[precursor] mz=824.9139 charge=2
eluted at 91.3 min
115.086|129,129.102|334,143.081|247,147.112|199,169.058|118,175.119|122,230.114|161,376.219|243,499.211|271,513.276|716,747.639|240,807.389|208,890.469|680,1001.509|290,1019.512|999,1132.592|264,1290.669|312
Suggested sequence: AASEGTIETYIHTGAK (99%)
PTMs: none | Precursor mass error: +1.7 ppm | Bonds covered: 9 of 15
Peak labels: 147.112: y1; 376.219: y4; 513.276: y5; 890.469: y8; 1019.512: y9; 1132.592: y10; 1290.669: y12; 143.081: b2; 230.114: b3; 129.102: y1-H2O; 1001.509: y9-H2O; 499.211: b6-H2O; 115.086: a2

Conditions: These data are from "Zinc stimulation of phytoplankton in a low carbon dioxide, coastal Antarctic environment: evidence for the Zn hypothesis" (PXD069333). Conditions of this sample: organism: marine phytoplankton community (marine metagenome); material: seawater particulate biomass on GFF filter; setting: coastal Antarctic surface ocean, shipboard incubation; treatment: zinc. Proteins were digested with trypsin. The instrument in this experiment was Orbitrap Fusion.